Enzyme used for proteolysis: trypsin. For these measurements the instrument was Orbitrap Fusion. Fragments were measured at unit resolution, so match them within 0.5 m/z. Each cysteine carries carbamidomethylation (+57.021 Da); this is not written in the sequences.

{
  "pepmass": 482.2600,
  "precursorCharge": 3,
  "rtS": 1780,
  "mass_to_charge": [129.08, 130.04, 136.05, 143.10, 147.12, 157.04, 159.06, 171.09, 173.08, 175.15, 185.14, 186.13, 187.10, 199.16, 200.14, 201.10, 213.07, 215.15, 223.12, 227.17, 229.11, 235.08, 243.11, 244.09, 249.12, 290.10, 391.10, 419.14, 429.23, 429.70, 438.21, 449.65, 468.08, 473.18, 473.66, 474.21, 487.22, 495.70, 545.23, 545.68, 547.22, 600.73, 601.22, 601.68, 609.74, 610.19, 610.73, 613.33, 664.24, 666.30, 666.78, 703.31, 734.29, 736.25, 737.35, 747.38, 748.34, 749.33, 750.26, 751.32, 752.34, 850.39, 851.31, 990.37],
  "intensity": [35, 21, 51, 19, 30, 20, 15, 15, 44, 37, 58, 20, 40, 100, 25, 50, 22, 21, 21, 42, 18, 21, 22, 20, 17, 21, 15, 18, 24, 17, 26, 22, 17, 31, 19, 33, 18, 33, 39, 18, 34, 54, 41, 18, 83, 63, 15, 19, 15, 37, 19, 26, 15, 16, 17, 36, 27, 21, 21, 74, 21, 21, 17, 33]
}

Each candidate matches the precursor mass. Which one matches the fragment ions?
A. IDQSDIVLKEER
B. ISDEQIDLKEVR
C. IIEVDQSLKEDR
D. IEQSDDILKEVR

(C)
Counting the matched b and y ions gives 4 for A, 3 for B, 12 for C and 4 for D.

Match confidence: 99%
Marked peaks: 157.04 y(1)-H2O, 175.15 y(1), 199.16 a(2), 227.17 b(2), 290.10 y(2), 419.14 y(3), 429.23 y(7)-H2O 2+, 438.21 y(7) 2+, 449.65 b(8) 2+, 495.70 y(8) 2+, 545.23 y(9) 2+, 547.22 y(4), 609.74 y(10) 2+, 666.30 y(11) 2+, 747.38 y(6), 990.37 y(8)